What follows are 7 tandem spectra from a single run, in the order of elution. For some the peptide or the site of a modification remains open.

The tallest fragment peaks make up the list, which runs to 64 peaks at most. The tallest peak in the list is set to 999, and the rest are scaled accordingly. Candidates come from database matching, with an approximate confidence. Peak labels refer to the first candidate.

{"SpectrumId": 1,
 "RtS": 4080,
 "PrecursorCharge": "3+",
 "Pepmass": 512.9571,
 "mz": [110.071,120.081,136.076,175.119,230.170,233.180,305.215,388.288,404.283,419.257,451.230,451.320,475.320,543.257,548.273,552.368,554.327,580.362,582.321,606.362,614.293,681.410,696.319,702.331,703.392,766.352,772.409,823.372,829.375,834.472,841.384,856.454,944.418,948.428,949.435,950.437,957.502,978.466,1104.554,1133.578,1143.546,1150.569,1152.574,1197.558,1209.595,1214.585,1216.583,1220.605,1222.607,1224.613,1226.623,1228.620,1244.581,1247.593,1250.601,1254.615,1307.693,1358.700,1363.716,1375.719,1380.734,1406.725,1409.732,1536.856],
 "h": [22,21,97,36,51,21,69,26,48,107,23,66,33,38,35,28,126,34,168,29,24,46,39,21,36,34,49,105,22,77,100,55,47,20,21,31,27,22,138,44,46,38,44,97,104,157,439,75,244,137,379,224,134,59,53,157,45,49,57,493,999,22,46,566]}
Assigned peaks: 451.320: y1 | 552.368: y2 | 681.410: y3 | 1133.578: y7 | 404.283: b1 | 475.320: b2 | 606.362: b3 | 856.454: b5 | 1536.856: precursor | 305.215: whole tag
Assignment: (+304.21)-VAMIDETK(+304.21) + a sodium ion in place of a proton (+21.982 Da) (site open) - weak

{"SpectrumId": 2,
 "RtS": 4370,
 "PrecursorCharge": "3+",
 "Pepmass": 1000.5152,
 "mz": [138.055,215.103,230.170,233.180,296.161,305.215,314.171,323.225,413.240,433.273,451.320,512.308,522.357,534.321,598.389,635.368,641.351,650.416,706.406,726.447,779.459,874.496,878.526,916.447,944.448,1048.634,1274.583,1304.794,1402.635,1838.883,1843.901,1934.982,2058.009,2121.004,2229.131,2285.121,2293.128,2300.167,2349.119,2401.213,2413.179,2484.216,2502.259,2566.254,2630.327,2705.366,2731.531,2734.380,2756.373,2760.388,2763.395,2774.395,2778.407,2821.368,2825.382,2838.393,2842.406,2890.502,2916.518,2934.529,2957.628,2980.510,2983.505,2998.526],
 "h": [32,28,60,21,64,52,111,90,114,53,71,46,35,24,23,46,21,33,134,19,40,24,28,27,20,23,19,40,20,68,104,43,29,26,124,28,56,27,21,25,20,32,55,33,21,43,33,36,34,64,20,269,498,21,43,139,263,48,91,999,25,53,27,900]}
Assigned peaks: no assignments
Assignment: none found

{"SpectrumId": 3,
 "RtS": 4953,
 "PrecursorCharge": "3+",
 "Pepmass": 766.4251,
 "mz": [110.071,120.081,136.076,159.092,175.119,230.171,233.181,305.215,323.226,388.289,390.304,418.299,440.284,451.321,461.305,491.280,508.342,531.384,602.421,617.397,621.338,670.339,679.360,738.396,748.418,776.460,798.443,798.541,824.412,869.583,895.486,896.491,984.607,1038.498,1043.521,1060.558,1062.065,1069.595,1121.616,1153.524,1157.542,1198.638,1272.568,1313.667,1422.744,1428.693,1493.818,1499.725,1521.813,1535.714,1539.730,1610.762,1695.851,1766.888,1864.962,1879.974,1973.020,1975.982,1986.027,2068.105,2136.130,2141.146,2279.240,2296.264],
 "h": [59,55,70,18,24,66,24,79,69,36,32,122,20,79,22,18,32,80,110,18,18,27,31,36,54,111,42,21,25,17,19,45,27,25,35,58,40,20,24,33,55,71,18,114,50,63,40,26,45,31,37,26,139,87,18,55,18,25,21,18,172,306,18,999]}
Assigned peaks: no assignments
Assignment: unknown

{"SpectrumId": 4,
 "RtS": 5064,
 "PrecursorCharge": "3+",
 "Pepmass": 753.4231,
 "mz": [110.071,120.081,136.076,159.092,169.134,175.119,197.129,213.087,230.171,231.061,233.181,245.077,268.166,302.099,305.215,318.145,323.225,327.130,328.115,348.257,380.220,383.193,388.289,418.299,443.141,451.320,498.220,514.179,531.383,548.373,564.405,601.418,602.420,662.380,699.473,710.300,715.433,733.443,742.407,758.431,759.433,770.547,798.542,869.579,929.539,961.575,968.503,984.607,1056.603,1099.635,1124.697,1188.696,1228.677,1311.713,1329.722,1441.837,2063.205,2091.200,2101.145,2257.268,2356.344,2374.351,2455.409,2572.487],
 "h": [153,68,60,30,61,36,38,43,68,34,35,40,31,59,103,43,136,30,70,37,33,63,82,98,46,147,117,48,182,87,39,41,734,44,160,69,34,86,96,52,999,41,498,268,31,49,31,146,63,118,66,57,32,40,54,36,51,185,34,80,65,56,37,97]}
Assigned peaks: 451.320: y1 | 662.380: y3 | 759.433: y4 | 380.220: y4^2+ | 929.539: y6 | 418.299: b1 | 531.383: b2 | 602.420: b3 | 699.473: b4 | 798.542: b5 | 869.579: b6 | 984.607: b7 | 1099.635: b8 | 1228.677: b9 | 1329.722: b10 | 742.407: y4-NH3 | 1311.713: b10-H2O | 770.547: a5 | 169.134: PV-CO internal | 197.129: PV internal | 231.061: DD internal | 245.077: DE internal | 268.166: APV internal | 302.099: ADD internal | 383.193: PVAD internal | 498.220: PVADD internal | 305.215: whole tag
Assignment: (+304.21)-LIAPVADDETAVPN(-17.03)NK(+304.21) - very weak; else (+304.21)-LIAPVADDETAVPNN(-17.03)K(+304.21) - very weak

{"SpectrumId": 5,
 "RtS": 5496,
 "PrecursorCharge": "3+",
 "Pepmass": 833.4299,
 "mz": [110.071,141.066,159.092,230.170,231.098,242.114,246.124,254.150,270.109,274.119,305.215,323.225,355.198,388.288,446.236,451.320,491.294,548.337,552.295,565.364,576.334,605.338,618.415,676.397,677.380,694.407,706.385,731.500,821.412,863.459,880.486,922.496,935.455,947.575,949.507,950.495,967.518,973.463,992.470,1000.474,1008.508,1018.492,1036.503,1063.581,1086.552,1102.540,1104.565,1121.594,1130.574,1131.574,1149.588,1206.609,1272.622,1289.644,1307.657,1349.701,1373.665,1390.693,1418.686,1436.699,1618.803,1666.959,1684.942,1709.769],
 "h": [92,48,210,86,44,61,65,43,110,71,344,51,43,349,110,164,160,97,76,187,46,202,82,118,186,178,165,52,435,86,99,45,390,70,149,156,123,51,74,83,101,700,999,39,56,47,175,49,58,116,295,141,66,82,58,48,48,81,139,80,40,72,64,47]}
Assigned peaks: 451.320: y1 | 565.364: y2 | 694.407: y3 | 880.486: y4 | 949.507: y5 | 1349.701: y9 | 491.294: b1 | 605.338: b2 | 706.385: b3 | 821.412: b4 | 935.455: b5 | 1036.503: b6 | 1149.588: b7 | 1206.609: b8 | 1307.657: b9 | 1436.699: b10 | 1618.803: b12 | 548.337: y2-NH3 | 676.397: y3-H2O | 677.380: y3-NH3 | 863.459: y4-NH3 | 1018.492: b6-H2O | 1131.574: b7-H2O | 1289.644: b9-H2O | 1418.686: b10-H2O | 1008.508: a6 | 1121.594: a7 | 231.098: TE internal | 159.092: Imm-W | 305.215: whole tag
Assignment: (+304.21)-WNTDNTLGTEIS(-18.01)WENK(+304.21) - weak; else (+304.21)-WNTDNTLGT(-18.01)EISWENK(+304.21) - very weak; else (+304.21)-WNTDNTLGTE(-18.01)ISWENK(+304.21) - very weak

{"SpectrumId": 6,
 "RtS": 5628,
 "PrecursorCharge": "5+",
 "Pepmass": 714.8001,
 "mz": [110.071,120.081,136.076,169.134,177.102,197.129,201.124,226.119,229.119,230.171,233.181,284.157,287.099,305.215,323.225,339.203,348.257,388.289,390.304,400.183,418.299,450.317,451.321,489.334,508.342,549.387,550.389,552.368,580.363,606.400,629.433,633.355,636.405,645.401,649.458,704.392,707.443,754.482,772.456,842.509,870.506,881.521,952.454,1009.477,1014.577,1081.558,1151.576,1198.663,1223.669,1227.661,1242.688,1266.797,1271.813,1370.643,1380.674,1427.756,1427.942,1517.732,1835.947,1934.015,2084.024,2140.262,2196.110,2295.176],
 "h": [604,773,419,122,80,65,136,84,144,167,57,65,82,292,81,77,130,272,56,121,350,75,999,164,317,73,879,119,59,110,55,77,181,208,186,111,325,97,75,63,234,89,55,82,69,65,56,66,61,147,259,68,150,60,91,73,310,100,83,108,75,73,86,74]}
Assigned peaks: 451.321: y1 | 550.389: y2 | 649.458: y3 | 229.119: b2 | 400.183: b4 | 881.521: b8 | 1242.688: b11 | 201.124: a2 | 287.099: DGN internal | 120.081: Imm-F | 136.076: Imm-Y | 305.215: whole tag
Assignment: IDGNLVIRPYTPVSSDDDK(+304.21)GFVDLVVK(+304.21) - strong
Modified residues: a TMTpro tag on K19 and a TMTpro tag on K27
Error: +0.1 ppm
Explained intensity: 40%

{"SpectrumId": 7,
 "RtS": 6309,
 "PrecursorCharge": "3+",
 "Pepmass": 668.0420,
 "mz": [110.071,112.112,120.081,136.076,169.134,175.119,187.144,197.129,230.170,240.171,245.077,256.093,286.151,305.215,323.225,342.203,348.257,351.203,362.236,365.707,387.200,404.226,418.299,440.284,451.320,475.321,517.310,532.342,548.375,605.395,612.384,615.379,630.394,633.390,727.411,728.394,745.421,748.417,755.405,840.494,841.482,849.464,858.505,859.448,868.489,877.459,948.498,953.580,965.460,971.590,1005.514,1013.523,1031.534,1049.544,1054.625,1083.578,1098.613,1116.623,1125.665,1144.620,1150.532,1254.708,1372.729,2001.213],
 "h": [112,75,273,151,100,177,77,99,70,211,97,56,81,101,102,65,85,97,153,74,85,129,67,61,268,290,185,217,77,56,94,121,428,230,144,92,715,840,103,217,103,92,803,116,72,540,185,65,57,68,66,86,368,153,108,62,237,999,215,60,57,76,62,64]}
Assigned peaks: 175.119: y1 | 404.226: y3 | 517.310: y4 | 630.394: y5 | 745.421: y6 | 858.505: y7 | 971.590: y8 | 1054.625: y9 | 1125.665: y10 | 1254.708: y11 | 362.236: b1 | 475.321: b2 | 532.342: b3 | 633.390: b4 | 748.417: b5 | 877.459: b6 | 948.498: b7 | 1031.534: b8 | 1144.620: b9 | 1372.729: b11 | 286.151: y2-NH3 | 387.200: y3-NH3 | 612.384: y5-H2O | 727.411: y6-H2O | 728.394: y6-NH3 | 840.494: y7-H2O | 841.482: y7-NH3 | 953.580: y8-H2O | 755.405: y14-H2O^2+ | 615.379: b4-H2O | 859.448: b6-H2O | 1013.523: b8-H2O | 605.395: a4 | 849.464: a6 | 1116.623: a9 | 169.134: T(-18.01)I-CO internal | 197.129: T(-18.01)I internal | 245.077: DE internal | 342.203: IID internal | 305.215: whole tag
Assignment: (+304.21)-GIGTDEAT(-18.01)IIDIITQR - strong
Modified residues: a TMTpro tag on the N-terminus and dehydration on T8
Error: -1.3 ppm
Explained intensity: 77%

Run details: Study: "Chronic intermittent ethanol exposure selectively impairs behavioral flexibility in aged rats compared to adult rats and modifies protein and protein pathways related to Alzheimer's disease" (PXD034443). The sample originates from Rattus norvegicus. Conditions of this sample: material: hippocampus; time: young adult (8 weeks old at start); tmt mix: ethanol gavage and water gavage rats; fraction: 2. Peptides were generated by digestion with trypsin. Mass spectrometer used: Q Exactive HF.